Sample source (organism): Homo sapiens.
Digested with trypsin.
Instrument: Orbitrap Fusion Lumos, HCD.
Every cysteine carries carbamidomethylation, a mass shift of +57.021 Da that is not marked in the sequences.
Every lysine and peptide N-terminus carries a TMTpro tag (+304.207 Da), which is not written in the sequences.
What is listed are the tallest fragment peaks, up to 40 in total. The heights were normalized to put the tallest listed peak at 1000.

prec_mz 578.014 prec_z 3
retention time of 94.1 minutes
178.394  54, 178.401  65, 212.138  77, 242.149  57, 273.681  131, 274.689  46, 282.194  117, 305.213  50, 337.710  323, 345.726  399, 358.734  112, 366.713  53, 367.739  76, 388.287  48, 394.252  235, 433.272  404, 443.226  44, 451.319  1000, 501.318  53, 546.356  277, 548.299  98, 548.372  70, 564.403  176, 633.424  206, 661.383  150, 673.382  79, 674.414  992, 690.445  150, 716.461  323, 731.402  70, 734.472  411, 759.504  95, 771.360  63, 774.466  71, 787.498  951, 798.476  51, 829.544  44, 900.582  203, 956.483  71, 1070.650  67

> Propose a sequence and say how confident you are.
- QLQLITS(ph)LK | 99%

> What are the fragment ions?
451.319 = y1 | 564.403 = y2 | 731.402 = y3 | 433.272 = b1 | 546.356 = b2 | 674.414 = b3 | 787.498 = b4 | 900.582 = b5 | 633.424 = y3-H3PO4 | 734.472 = y4-H3PO4 | 367.739 = y4-H3PO4 2+ | 1070.650 = b7-H3PO4 | 759.504 = a4 | 242.149 = internal LQ | 305.213 = intact tag

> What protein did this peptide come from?
Shootin-1 (SHTN1, A0MZ66), residues 9 to 17.

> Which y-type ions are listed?
y1, y2 and y3.

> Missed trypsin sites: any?
None.